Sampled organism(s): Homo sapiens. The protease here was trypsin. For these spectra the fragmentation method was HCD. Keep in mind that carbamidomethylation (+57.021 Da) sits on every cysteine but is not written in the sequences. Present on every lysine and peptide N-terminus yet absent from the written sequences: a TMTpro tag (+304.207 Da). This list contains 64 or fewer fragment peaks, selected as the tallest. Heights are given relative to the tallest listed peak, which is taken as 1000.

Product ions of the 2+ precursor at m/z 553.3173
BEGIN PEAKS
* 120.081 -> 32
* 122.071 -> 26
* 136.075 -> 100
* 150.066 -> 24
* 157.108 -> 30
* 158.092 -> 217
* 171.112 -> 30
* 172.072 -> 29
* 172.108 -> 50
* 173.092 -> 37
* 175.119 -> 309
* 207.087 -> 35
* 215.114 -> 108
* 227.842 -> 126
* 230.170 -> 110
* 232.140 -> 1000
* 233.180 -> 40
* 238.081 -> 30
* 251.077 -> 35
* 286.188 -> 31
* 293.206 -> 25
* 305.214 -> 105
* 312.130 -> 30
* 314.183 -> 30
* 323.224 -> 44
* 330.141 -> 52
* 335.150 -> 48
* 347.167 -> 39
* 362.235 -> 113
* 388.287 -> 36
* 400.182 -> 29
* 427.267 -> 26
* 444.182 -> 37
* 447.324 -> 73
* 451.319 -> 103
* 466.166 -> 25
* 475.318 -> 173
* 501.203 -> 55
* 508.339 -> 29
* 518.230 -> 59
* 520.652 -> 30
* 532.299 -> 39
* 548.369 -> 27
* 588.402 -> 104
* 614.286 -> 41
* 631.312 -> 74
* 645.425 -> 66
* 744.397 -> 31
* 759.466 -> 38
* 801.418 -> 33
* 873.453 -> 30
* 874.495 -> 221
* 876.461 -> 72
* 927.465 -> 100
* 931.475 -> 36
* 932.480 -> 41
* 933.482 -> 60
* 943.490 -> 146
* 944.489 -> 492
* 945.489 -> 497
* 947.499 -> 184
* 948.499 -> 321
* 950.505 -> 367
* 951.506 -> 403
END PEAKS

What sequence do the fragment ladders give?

Neutral mass 1104.620 Da (precursor m/z 553.3173, 2+).

y ladder, starting at 19.018 for water plus a proton, read from the C-terminus:
y1 175.119: +156.101 = R
y2 232.140: +57.021 = G
y3 347.167: +115.027 = D
y5 518.230: +171.063 = tentatively G + N, order unknown
y6 631.312: +113.082 = L/I
y7 744.397: +113.085 = L/I
Remainder from the last y ion to MH+: 361.23 = G with the terminal +304.21

The b series is read from the N-terminus and starts from a proton (1.007):
b1 362.235: +361.228 = G with the terminal +304.21
b2 475.318: +113.083 = L/I
b3 588.402: +113.084 = L/I
b4 645.425: +57.023 = G
b5 759.466: +114.041 = N
b6 874.495: +115.029 = D
Whole peptide (MH+, less water) minus the last b ion: 213.12 = tentatively G + R, or N + V, order unknown

The match is GIIGNDGR (calculated mass 1104.621 Da). The steps do not tell L from I, so the letters chosen there are not shown by the ladders.

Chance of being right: 99%
Fragment ions: 157.108: y1-H2O, 158.092: y1-NH3, 171.112: int IG, 172.072: int GN, 175.119: y1, 215.114: y2-NH3, 232.140: y2, 305.214: tag ion, 330.141: y3-NH3, 347.167: y3, 362.235: b1, 400.182: int IGND, 444.182: y4-NH3, 447.324: a2, 475.318: b2, 501.203: y5-NH3, 518.230: y5, 588.402: b3, 614.286: y6-NH3, 631.312: y6, 645.425: b4, 744.397: y7, 759.466: b5, 874.495: b6